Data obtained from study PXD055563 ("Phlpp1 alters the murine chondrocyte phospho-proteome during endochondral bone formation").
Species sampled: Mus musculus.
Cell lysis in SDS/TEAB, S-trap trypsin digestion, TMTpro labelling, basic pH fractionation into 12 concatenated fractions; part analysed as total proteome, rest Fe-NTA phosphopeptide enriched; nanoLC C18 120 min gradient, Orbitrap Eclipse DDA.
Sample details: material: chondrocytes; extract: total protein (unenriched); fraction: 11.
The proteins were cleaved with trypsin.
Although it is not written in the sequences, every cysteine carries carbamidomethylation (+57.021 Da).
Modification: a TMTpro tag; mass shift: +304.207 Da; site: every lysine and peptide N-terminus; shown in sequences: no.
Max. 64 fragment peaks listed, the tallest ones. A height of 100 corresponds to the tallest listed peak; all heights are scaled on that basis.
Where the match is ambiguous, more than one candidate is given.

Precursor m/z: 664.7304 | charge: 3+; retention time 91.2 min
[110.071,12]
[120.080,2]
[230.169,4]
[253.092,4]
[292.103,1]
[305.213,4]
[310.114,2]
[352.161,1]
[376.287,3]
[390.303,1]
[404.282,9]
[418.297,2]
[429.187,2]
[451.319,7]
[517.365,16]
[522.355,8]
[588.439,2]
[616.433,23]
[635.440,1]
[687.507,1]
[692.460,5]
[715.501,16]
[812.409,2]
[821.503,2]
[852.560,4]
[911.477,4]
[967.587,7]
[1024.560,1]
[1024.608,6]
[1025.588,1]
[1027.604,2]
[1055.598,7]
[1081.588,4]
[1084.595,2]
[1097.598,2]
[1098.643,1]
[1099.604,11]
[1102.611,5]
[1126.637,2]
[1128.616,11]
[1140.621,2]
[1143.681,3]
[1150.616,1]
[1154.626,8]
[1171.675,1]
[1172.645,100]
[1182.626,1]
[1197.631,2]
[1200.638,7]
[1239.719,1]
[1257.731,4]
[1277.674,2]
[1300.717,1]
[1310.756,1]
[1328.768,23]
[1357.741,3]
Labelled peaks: y1 +K 451.32 | y2 +A 522.36 | y3 +L 635.44 | y4 +G 692.46 | y5 +E 821.50 | y7 +GF 1025.59 | y8 +D 1140.62 | y9 +H 1277.67 | b1 +V 404.28 | b2 +L 517.37 | b3 +V 616.43 | b4 +V 715.50 | b5 +H 852.56 | b6 +D 967.59 | b7 +G 1024.61 | b8 +F 1171.68 | b9 +E 1300.72 | b10 +G 1357.74 | a1 376.29 | a3 588.44 | a4 687.51 | a8 1143.68 | int. HDG 310.11 | int. VHD 352.16 | imm(H) 110.07 | imm(F) 120.08 | intact tag 305.21
Proposed peptide: VLVVHDGFEGLAK
Estimated confidence: secure, 99%
PTMs: only the fixed ones
Elemental formula: C80[13C]14H152N18[15N]4O24
Matched intensity: 40%
Cleavages seen: 12 of 12
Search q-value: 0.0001
Source protein: ATP-dependent 6-phosphofructokinase, muscle type (Pfkm, P47857)
Position in protein: 433-445
Precursor neutral mass: 1991.169 Da
Stretches of unproven order: none